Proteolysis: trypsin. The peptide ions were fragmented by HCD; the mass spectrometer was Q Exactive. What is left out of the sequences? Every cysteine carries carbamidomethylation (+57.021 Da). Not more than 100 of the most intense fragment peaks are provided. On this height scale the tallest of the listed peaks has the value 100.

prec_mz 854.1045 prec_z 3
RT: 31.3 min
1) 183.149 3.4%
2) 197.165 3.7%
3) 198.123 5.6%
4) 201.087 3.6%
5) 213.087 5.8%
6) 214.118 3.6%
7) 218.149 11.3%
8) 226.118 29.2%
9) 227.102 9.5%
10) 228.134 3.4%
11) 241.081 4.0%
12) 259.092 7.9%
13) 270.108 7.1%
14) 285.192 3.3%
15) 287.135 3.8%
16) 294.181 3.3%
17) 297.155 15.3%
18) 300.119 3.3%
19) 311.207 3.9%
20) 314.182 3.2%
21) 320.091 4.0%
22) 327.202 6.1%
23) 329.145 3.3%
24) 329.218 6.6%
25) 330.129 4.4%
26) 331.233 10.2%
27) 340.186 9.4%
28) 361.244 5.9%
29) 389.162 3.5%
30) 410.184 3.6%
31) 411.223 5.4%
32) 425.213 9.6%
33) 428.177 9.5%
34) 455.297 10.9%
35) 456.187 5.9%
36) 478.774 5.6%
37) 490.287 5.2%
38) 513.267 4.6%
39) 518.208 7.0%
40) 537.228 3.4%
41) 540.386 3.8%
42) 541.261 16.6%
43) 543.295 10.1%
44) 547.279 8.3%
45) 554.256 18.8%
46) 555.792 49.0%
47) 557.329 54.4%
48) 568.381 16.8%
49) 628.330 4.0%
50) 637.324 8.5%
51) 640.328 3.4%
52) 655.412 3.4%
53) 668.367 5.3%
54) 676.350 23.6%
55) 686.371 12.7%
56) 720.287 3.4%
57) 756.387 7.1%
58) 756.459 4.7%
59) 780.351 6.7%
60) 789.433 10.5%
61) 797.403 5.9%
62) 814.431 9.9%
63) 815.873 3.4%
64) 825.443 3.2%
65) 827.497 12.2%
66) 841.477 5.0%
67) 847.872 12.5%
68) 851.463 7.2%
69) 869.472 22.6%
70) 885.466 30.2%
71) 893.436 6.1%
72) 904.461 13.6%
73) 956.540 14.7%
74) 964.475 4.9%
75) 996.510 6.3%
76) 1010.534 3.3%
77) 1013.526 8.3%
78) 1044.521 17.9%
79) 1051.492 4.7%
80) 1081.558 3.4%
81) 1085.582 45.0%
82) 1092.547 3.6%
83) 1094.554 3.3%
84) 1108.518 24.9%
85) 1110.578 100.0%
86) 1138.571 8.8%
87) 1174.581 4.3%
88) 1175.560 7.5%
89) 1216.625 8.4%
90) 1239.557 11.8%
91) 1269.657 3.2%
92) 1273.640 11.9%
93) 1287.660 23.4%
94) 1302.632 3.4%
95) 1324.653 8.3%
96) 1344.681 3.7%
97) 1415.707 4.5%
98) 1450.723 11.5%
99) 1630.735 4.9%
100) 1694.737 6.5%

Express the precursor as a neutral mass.
It comes to 2559.292 Da, via (m/z − 1.00728) × 3.

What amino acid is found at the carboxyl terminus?
K (lysine).

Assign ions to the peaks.
218.149 y2 +AK; 331.233 y3 +L; 557.329 y5 +PE; 686.371 y6 +E; 814.431 y7 +Q; 885.466 y8 +A; 1013.526 y9 +Q; 1110.578 y10 +P; 555.792 y10++; 1273.640 y11 +Y; 637.324 y11++; 1344.681 y12 +A; 455.297 b4; 568.381 b5 +I; 655.412 b6 +S; 756.459 b7 +T; 827.497 b8 +A; 956.540 b9 +E; 478.774 b9++; 1085.582 b10 +E; 543.295 b10++; 1216.625 b11 +M; 1287.660 b12 +A; 1450.723 b13 +Y; 797.403 y7-NH3; 547.279 y10-NH3++; 1269.657 b12-H2O; 540.386 a5; 198.123 int. PQ-CO; 201.087 int. AE; 214.118 int. NV; 226.118 int. PQ; 227.102 int. EP; 228.134 int. IN; 241.081 int. EE-H2O; 259.092 int. EE; 297.155 int. PQA; 327.202 int. INV; 329.145 int. AQE; 330.129 int. AEE; 340.186 int. PEL; 411.223 int. PELA; 425.213 int. PQAQ; 554.256 int. PQAQE

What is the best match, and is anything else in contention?
KINVISTAEEMAYPQAQEPELAK
Match confidence: 0.99
Other possibilities: none
Likely co-fragmented peptide: KTVPSDQIPDGWMGM(+15.99)DIGEETIK (3+), giving 329.218 b3; 361.244 y3; 490.287 y4; 628.330 b6; 676.350 y6; 756.387 b7; 789.433 y7; 869.472 b8; 904.461 y8; 1051.492 y9; 1081.558 b10; 1108.518 y10; 1138.571 b11; 1239.557 y11; 1324.653 b12; 1694.737 y15